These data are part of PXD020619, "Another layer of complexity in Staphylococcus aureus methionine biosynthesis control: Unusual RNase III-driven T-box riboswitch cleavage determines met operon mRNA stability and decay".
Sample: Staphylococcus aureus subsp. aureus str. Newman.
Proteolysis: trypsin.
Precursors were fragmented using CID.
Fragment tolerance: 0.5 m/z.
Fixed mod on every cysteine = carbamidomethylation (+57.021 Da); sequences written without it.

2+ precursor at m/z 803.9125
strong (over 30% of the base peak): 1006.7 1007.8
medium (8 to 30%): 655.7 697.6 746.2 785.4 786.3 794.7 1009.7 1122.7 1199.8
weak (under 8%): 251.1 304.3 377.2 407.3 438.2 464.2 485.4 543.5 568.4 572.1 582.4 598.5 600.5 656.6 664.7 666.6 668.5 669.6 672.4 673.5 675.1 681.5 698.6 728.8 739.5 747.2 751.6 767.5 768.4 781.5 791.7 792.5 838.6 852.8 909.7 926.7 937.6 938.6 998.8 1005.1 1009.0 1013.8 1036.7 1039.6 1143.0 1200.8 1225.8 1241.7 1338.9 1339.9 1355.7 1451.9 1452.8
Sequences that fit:
1. GAQDIIAEQISDNPK(+8)	confident
Mods: a heavy SILAC label on K15
Molecular formula: C61[13C]6H111N17[15N]2O26
Explained intensity: 18%
Backbone bonds with an ion: 8 of 14
Protein match: S1 RNA binding domain protein (NWMN_1969, A0A0H3KHW5)
Position in protein: 159-173
Taxon: Staphylococcus aureus
Assignments:
1009.7,y9+
794.7,precursor-H2O++
1122.7,y10+
1039.6,b10+
938.6,y8+
568.4,y5+
1355.7,b13+
485.4,b5+
598.5,b6+
681.5,y6+
1241.7,b12+
926.7,b9+
781.5,b8-NH3+
1452.8,b14+